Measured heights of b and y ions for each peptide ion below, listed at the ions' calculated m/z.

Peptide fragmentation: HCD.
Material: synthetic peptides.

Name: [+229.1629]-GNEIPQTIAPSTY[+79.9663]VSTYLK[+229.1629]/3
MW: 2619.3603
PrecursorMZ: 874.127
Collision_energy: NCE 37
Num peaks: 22
287.192 1 b1
376.276 41 y1
401.235 3 b2
489.360 30 y2
530.277 53 b3
643.361 100 b4
652.423 18 y3
734.370 10 y10^2
740.414 2 b5
753.471 14 y4
769.889 2 y11^2
840.503 35 y5
868.473 12 b6
939.571 14 y6
969.520 15 b7
1082.604 12 b8
1153.641 15 b9
1182.601 4 y7
1283.649 2 y8
1370.681 3 y9
1467.733 6 y10
1538.771 2 y11

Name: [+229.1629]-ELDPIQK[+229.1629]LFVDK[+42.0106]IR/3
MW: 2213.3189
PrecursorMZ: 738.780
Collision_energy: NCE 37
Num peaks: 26
175.119 11 y1
288.203 2 y2
359.213 10 b1
458.309 24 y3
472.297 5 b2
573.336 3 y4
587.324 63 b3
641.892 9 b7^2
645.411 1 y8^2
672.404 3 y5
684.377 1 b4
698.434 9 b8^2
709.440 6 y9^2
765.982 2 y10^2
771.968 7 b9^2
797.461 4 b5
814.508 100 y11^2
819.472 7 y6
821.503 5 b10^2
872.022 3 y12^2
879.016 23 b11^2
928.564 5 y13^2
932.556 6 y7
964.069 5 b12^2
1020.611 6 b13^2
1289.814 2 y8

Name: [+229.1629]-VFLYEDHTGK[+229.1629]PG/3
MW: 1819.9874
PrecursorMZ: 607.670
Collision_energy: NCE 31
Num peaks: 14
173.092 19 y2
329.239 20 b1
413.243 33 y6^2
470.756 17 y7^2
476.307 11 b2
530.350 9 y3
567.295 49 b7^2
587.371 100 y4
589.391 27 b3
617.819 24 b8^2
688.419 93 y5
752.454 20 b4
881.497 31 b5
996.524 90 b6

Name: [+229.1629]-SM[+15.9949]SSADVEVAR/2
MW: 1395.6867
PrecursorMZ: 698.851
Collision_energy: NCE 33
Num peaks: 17
175.119 50 y1
246.156 5 y2
317.202 18 b1
345.224 34 y3
474.267 2 y4
573.336 100 y5
638.302 2 b4
688.362 7 y6
709.339 2 b5
759.400 11 y7
824.366 43 b6
846.432 16 y8
923.434 9 b7
933.464 16 y9
1052.477 23 b8
1151.545 9 b9
1222.582 7 b10

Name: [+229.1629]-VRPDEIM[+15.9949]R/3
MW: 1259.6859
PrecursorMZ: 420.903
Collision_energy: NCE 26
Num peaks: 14
175.119 41 y1
243.174 24 b2^2
322.154 8 y2
329.239 3 b1
349.213 100 b4^2
388.684 6 y6^2
413.735 25 b5^2
435.238 11 y3
470.277 25 b6^2
485.340 3 b2
543.794 26 b7^2
564.281 23 y4
679.308 2 y5
776.361 4 y6

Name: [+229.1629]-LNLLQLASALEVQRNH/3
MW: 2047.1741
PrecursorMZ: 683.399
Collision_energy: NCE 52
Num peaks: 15
156.077 17 y1
270.120 8 y2
343.254 29 b1
426.221 3 y3
457.297 100 b2
554.279 3 y4
570.381 79 b3
653.348 4 y5
683.465 28 b4
782.390 3 y6
811.524 17 b5
895.474 1 y7
924.608 1 b6
966.512 1 y8
1053.544 1 y9

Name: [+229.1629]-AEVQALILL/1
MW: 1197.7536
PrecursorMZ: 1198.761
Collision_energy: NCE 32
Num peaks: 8
301.207 6 b1
430.250 30 b2
529.318 27 b3
657.377 51 b4
728.414 79 b5
841.498 100 b6
954.582 57 b7
1067.666 19 b8

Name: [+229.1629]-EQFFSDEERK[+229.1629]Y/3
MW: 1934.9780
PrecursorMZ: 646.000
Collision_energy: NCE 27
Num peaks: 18
182.081 3 y1
348.224 17 y3^2
359.213 10 b1
412.745 65 y4^2
477.266 100 y5^2
487.271 9 b2
534.780 3 y6^2
539.339 11 y2
634.340 17 b3
651.830 5 y8^2
699.330 7 b9^2
725.364 6 y9^2
781.408 11 b4
789.393 15 y10^2
868.440 6 b5
983.467 45 b6
1112.510 22 b7
1241.552 7 b8

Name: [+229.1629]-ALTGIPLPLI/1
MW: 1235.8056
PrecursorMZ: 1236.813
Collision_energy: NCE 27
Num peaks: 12
301.207 2 b1
342.239 14 y3
414.291 4 b2
515.339 6 b3
552.376 12 y5
572.361 16 b4
665.460 2 y6
685.445 100 b5
782.497 5 b6
895.581 41 b7
936.613 1 y9
1105.718 5 b9

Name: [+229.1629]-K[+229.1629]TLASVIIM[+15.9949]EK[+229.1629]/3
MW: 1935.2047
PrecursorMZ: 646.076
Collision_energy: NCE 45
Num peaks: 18
294.218 5 b1^2
344.742 21 b2^2
376.276 30 y1
401.284 36 b3^2
436.802 56 b4^2
480.318 100 b5^2
505.318 20 y2
529.852 32 b6^2
586.394 9 b7^2
587.428 11 b1
652.354 5 y3
688.476 8 b2
765.438 2 y4
801.560 10 b3
872.597 15 b4
959.629 25 b5
1058.697 10 b6
1171.781 4 b7

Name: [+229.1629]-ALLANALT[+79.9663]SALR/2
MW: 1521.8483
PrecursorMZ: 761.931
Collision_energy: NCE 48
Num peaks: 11
175.119 59 y1
288.203 7 y2
301.207 100 b1
359.240 6 y3
414.291 69 b2
446.272 15 y4
527.375 48 b3
598.413 34 b4
712.456 35 b5
783.493 17 b6
896.577 2 b7

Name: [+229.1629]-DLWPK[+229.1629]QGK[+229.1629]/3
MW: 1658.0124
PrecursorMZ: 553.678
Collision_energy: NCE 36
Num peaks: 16
345.197 45 b1
376.276 8 y1
433.297 21 y2
458.281 43 b2
459.810 4 y4^2
508.337 100 y5^2
549.839 14 b5^2
561.356 18 y3
601.377 31 y6^2
613.869 8 b6^2
642.379 4 b7^2
644.361 45 b3
657.919 34 y7^2
741.413 1 b4
918.614 3 y4
1015.666 19 y5

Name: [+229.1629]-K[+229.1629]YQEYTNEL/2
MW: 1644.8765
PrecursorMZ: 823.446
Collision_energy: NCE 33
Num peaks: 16
261.145 1 y2
375.187 3 y3
476.235 2 y4
504.300 46 b4^2
585.832 40 b5^2
587.428 10 b1
636.355 45 b6^2
639.298 1 y5
693.377 70 b7^2
750.491 4 b2
757.898 100 b8^2
878.550 5 b3
1007.593 11 b4
1170.656 8 b5
1271.704 6 b6
1385.747 3 b7

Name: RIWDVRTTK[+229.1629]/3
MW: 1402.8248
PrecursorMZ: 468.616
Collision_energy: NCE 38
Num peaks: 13
270.192 3 b2
367.740 2 y4^2
376.276 21 y1
413.738 1 b6^2
417.274 100 y5^2
456.272 3 b3
477.323 7 y2
514.785 1 b8^2
567.827 4 y7^2
571.299 50 b4
578.371 13 y3
624.369 10 y8^2
670.367 2 b5